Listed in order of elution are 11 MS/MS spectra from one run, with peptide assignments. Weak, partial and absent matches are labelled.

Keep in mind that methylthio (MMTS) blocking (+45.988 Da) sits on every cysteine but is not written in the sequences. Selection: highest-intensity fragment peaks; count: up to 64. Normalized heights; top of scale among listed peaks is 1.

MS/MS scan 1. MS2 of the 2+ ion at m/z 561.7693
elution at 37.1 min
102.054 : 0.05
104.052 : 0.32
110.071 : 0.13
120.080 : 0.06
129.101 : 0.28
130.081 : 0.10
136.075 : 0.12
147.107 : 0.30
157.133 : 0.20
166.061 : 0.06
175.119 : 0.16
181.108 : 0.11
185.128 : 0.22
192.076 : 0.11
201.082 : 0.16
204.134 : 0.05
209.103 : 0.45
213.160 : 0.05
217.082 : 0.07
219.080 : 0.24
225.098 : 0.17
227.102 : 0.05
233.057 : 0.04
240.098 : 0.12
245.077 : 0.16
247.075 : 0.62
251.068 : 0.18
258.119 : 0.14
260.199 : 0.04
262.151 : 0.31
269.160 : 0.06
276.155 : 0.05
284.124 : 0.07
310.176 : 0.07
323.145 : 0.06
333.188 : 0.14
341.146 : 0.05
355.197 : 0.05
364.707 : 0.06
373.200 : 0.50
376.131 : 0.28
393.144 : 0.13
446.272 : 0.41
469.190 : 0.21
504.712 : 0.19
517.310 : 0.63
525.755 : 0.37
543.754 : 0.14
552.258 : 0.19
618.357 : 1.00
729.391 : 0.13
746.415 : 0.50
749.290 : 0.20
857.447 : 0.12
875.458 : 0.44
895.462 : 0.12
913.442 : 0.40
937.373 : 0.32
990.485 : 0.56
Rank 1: MDEQTAAISR selected as M+1 (0.99)
Elemental formula: C44H76N14O18S; Backbone bonds with an ion: 8 of 9; Source protein: VWFA domain-containing protein (HPBE_LOCUS24251, A0A183GNI2); Stretches of unproven order: A7-I8
Assignments: y1 (175.119), y2 (262.151), y4 (446.272), y5 (517.310), y6 (618.357), y7 (746.415), y8 (875.458), y9 (990.485), b2 (247.075), y7-17 (729.391), y7-18(2+) (364.707), y8-18 (857.447), a2 (219.080), precursor-18(2+) (552.258), int. AI-28 (157.133), int. AI (185.128), int. DE-28 (217.082), int. DE (245.077), imm. E (102.054), imm. M (104.052)

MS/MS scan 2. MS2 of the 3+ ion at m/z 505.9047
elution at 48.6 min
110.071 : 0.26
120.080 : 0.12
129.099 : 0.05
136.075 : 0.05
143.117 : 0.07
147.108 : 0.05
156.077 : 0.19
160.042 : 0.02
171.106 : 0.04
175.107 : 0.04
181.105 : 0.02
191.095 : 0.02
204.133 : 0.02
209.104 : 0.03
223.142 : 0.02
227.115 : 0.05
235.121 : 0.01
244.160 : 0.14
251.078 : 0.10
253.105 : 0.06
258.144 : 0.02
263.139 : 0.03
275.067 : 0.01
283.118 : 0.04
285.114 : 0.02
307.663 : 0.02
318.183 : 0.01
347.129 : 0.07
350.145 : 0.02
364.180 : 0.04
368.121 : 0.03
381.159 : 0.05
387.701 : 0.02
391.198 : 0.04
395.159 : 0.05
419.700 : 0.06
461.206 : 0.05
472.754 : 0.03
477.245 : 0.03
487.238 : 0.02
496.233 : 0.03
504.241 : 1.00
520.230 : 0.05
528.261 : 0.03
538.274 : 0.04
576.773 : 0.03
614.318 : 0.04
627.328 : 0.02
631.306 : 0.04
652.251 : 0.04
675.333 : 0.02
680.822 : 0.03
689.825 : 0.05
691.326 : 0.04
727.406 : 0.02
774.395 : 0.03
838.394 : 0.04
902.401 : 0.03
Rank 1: HDDHFHIHIHAH (0.99)
Elemental formula: C68H90N24O17; Precursor error: +0.5 ppm; Backbone bonds with an ion: 9 of 11; Source protein: Galectin (HPBE_LOCUS11953, A0A183FUQ2); Specificity: one end was not made by the enzyme; Stretches of unproven order: H4-F5
Assignments: y1 (156.077), y2 (227.115), y3 (364.180), y5 (614.318), y5(2+) (307.663), y6 (727.406), y11(2+) (689.825), b3 (368.121), b5 (652.251), b6(2+) (395.159), b7 (902.401), b8(2+) (520.230), b9(2+) (576.773), b11(2+) (680.822), y2-18 (209.104), imm. H (110.071), imm. F (120.080)

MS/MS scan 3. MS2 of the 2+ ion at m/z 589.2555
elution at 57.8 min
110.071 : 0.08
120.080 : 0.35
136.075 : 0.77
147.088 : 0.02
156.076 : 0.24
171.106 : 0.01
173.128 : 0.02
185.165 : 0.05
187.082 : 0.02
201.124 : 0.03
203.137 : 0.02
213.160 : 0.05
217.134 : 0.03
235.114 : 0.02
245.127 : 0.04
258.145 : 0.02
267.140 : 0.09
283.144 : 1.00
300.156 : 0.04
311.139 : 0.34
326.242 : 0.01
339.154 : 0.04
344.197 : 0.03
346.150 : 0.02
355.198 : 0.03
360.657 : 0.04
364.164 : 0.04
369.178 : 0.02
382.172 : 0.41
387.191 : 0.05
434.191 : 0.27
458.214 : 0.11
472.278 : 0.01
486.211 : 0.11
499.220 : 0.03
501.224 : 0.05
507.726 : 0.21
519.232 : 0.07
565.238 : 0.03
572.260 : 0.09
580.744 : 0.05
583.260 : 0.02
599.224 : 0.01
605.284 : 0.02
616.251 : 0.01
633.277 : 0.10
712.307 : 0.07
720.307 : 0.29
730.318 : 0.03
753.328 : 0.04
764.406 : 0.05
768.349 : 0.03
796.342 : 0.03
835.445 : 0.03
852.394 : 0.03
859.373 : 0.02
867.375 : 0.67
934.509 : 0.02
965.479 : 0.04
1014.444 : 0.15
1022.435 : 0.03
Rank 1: YFFSNHPEH (0.99)
Elemental formula: C56H68N14O15; Precursor error: -2.0 ppm; Backbone bonds with an ion: 7 of 8; Source protein: GLOBIN domain-containing protein (HPBE_LOCUS15075, A0A183G1J6); Specificity: one end was not made by the enzyme; Stretches of unproven order: P7-E8
Assignments: y1 (156.076), y3 (382.172), y4 (519.232), y5 (633.277), y6 (720.307), y6(2+) (360.657), y7 (867.375), y7(2+) (434.191), y8 (1014.444), y8(2+) (507.726), b2 (311.139), b6 (796.342), b8 (1022.435), y3-18 (364.164), y4-18 (501.224), y5-17 (616.251), a2 (283.144), a6 (768.349), precursor-17(2+) (580.744), int. FSNH (486.211), imm. H (110.071), imm. F (120.080), imm. Y (136.075)

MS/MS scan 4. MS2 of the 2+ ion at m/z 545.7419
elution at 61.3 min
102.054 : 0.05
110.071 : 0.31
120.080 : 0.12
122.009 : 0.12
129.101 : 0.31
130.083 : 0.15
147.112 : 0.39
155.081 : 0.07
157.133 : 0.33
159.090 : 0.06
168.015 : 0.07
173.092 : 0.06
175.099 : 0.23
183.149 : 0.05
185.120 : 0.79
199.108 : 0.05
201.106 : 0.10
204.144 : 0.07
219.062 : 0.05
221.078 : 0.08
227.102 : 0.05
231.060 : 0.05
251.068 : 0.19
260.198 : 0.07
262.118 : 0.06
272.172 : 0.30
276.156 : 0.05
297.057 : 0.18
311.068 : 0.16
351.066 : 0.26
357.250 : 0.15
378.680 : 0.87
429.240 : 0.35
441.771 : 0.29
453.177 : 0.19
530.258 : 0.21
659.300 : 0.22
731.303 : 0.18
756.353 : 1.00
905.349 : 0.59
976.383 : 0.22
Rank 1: LACPEEEPR selected as M+1 (0.99)
Elemental formula: C44H72N12O16S2; Backbone bonds with an ion: 6 of 8; Stretches of unproven order: P8-R9
Assignments: y2 (272.172), y4 (530.258), y5 (659.300), y6 (756.353), y6(2+) (378.680), y7 (905.349), y7(2+) (453.177), y8 (976.383), a2 (157.133), int. PE-28 (199.108), int. PE (227.102), imm. E (102.054)

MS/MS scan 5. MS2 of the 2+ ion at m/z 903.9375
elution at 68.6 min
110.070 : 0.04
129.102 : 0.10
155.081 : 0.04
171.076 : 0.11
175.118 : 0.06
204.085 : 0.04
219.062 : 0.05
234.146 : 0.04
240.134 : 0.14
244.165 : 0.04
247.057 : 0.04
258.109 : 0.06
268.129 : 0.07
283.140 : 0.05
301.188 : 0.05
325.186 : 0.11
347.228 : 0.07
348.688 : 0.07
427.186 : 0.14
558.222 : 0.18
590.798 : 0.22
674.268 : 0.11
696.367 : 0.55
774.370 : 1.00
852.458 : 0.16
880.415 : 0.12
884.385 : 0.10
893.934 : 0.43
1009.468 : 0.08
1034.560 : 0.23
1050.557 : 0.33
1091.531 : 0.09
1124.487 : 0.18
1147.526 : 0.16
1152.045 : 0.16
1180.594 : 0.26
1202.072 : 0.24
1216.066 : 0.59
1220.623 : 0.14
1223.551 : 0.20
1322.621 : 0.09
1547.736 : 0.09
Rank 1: EKPQVVDEGEGEFSVR selected as M+2 (0.90)
Elemental formula: C77H121N21O29; Backbone bonds with an ion: 7 of 15; Stretches of unproven order: E1-K2, P3-Q4, G9-V15
Assignments: y1 (175.118), y8 (880.415), y9 (1009.468), y10 (1124.487), y11 (1223.551), y12 (1322.621), y14 (1547.736), y14(2+) (774.370), b2-18 (240.134), precursor-18(2+) (893.934), int. PQV (325.186)

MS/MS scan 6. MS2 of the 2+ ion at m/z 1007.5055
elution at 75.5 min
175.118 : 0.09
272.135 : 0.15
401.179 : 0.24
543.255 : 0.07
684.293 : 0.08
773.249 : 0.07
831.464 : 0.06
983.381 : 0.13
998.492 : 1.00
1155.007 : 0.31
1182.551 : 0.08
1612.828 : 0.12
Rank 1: RDEPGELQQESISAINAR selected as M+1 (0.90)
Elemental formula: C82H137N27O32; Backbone bonds with an ion: 5 of 17; Source protein: Metalloendopeptidase (HPBE_LOCUS16642, A0A183G4Z8); Stretches of unproven order: R1-D2, P4-E6, L7-E10, S11-A17
Assignments: y1 (175.118), y8 (831.464), y15 (1612.828), b2 (272.135), b3 (401.179), b6 (684.293), b10 (1182.551), precursor-17(2+) (998.492)

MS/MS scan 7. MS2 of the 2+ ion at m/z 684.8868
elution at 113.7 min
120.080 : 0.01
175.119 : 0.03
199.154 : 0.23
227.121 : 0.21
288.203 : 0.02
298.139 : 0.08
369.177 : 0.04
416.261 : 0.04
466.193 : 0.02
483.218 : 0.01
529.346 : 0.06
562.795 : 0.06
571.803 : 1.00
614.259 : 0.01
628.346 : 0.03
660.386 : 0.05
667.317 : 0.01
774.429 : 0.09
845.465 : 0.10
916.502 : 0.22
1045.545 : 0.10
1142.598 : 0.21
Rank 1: LLPQ[Deamidated]AANMLQLR (0.99)
Elemental formula: C60H105N17O17S; Precursor error: -0.3 ppm; Backbone bonds with an ion: 11 of 11; Source protein: Venom allergen/ancylostoma secreted protein-like 9 (G4XWX8); Stretches of unproven order: none
Assignments: y1 (175.119), y2 (288.203), y3 (416.261), y4 (529.346), y5 (660.386), y6 (774.429), y7 (845.465), y8 (916.502), y9 (1045.545), y10 (1142.598), y10(2+) (571.803), y11(2+) (628.346), int. PQ[Deamidated]A (298.139), int. PQ[Deamidated]AA (369.177), int. PQ[Deamidated]AAN (483.218), int. PQ[Deamidated]AANM (614.259)

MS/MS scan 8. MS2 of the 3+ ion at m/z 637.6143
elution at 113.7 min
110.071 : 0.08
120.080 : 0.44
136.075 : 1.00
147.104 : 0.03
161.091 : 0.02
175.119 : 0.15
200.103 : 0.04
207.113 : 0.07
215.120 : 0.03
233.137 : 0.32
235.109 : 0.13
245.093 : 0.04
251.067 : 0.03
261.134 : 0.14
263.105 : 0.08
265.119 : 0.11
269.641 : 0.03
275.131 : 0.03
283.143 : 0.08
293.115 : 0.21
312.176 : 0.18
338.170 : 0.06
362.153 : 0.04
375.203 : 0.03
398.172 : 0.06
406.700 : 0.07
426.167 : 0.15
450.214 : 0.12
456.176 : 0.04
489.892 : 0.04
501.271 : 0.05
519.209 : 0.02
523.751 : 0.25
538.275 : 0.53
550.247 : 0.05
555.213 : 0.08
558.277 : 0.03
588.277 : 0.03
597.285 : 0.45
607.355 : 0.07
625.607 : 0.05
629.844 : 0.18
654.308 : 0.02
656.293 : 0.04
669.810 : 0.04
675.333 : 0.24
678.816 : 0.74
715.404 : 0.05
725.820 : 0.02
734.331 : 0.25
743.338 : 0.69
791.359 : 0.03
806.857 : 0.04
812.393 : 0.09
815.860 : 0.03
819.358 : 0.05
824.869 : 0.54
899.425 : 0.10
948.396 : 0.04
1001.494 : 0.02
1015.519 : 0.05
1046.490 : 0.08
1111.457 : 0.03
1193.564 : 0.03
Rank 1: [Formyl]-SFYEYFFSHHPEHR (0.85)
Elemental formula: C91H111N23O24; Precursor error: +2.0 ppm; Backbone bonds with an ion: 11 of 13; Source protein: Myoglobin-1 (myb-1, G3C8V8); Stretches of unproven order: S1-F2, P11-E12
Assignments: y1 (175.119), y2 (312.176), y4 (538.275), y4(2+) (269.641), y5 (675.333), y5(2+) (338.170), y6 (812.393), y6(2+) (406.700), y7 (899.425), y7(2+) (450.214), y8 (1046.490), y8(2+) (523.751), y9 (1193.564), y9(2+) (597.285), y10(2+) (678.816), y11(2+) (743.338), y12(2+) (824.869), y12(3+) (550.247), b2 (263.105), b3 (426.167), b4 (555.213), y9-18(2+) (588.277), y10-18(2+) (669.810), y11-18(2+) (734.331), y12-18(2+) (815.860), b2-18 (245.093), a2 (235.109), a3 (398.172), int. YE-28 (265.119), int. YE (293.115), int. YEY (456.176), imm. H (110.071), imm. F (120.080), imm. Y (136.075)

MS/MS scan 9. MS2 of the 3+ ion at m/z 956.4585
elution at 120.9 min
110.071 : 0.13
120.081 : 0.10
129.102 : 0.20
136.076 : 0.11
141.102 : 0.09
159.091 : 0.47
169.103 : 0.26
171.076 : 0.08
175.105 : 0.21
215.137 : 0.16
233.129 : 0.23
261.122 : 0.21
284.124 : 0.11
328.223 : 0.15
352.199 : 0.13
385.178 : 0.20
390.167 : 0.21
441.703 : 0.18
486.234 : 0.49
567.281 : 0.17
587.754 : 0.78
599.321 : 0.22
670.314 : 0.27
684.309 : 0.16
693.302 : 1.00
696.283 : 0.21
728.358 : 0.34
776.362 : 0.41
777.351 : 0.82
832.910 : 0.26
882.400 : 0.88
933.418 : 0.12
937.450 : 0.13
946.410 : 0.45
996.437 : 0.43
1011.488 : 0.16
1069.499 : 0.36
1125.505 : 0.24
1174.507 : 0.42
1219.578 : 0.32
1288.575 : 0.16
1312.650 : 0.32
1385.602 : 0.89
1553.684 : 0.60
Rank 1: EIWGIEPGETSLPAPYENPDGVEHTQ selected as M+2 (0.90)
Elemental formula: C127H185N31O45; Backbone bonds with an ion: 10 of 25; Source protein: Alpha-1,4 glucan phosphorylase (HPBE_LOCUS17290, A0A3P8EHV5); Stretches of unproven order: E1-G4, P7-E9, T10-L12, P13-A14, P15-E17, P19-D20, G21-E23, H24-Q26
Assignments: y3 (385.178), y6 (670.314), y8 (882.400), y8(2+) (441.703), y9 (996.437), y12 (1385.602), y12(2+) (693.302), y14 (1553.684), y14(2+) (777.351), y20(2+) (1069.499), b4 (486.234), b5 (599.321), b6 (728.358), b9 (1011.488), b12 (1312.650), y12-18(2+) (684.309), y21-17(2+) (1125.505), a2 (215.137), int. PY-28 (233.129), int. PY (261.122), int. EPG (284.124), int. PYE (390.167), imm. H (110.071), imm. Y (136.076), imm. W (159.091)

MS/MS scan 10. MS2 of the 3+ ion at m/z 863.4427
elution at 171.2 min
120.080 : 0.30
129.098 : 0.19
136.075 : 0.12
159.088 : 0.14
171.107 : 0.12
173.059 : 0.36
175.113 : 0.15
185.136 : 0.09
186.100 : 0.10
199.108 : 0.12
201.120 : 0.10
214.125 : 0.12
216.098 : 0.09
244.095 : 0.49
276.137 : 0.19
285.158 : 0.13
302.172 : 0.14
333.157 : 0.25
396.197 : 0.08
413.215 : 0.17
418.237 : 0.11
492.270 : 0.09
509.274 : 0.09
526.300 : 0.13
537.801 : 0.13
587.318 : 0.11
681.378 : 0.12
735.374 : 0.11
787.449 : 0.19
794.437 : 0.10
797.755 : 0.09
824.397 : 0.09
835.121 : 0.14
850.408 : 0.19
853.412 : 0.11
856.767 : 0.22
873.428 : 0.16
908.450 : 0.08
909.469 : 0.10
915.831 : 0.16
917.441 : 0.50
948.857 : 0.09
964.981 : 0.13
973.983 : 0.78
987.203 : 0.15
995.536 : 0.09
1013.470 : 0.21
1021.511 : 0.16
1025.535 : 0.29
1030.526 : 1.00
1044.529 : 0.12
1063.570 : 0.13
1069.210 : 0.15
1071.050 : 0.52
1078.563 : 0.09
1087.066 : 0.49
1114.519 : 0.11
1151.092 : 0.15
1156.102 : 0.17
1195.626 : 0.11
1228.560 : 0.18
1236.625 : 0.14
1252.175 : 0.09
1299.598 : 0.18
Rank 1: DNSVLQETIQRQQAELQEFRR (0.30) or FQGIPDLLELDHLTVSGDVWFGK selected as M+2 (0.10)
The fragments do not clearly separate these candidates.
Assignments, assuming the first: y16(2+) (1030.526), y17(2+) (1087.066), y16-18(2+) (1021.511), y17-17(2+) (1078.563), imm. F (120.080)

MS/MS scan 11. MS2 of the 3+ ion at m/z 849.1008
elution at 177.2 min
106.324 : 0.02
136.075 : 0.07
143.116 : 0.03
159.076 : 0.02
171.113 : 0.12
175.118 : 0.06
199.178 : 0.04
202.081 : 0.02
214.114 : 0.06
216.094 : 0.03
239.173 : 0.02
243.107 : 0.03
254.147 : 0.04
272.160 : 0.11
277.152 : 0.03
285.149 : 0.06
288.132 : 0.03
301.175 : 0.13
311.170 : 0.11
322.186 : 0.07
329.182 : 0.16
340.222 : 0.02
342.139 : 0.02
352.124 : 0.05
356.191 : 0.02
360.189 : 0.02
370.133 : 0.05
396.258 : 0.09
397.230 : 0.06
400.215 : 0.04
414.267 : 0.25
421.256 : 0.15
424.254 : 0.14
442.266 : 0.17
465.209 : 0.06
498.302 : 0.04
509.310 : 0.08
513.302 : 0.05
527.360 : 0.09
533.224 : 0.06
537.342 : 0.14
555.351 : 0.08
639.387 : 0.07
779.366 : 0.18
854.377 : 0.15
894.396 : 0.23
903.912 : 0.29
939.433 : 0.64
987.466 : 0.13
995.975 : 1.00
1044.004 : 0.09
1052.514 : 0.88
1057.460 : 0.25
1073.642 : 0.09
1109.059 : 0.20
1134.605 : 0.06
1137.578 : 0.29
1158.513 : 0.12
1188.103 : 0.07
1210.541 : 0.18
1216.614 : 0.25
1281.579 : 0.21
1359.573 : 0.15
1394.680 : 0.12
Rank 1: unassigned

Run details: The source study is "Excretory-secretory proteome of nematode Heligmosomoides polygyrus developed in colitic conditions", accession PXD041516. Taxon: Heligmosomoides polygyrus bakeri. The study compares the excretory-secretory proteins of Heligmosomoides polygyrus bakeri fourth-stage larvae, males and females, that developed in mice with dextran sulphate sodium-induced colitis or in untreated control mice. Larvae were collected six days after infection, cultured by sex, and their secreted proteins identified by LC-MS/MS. Sample details: material: excretory-secretory products; time: L4 stage (6 days post infection). Proteins were proteolysed with trypsin. Mass spectrometer: LTQ Orbitrap Elite.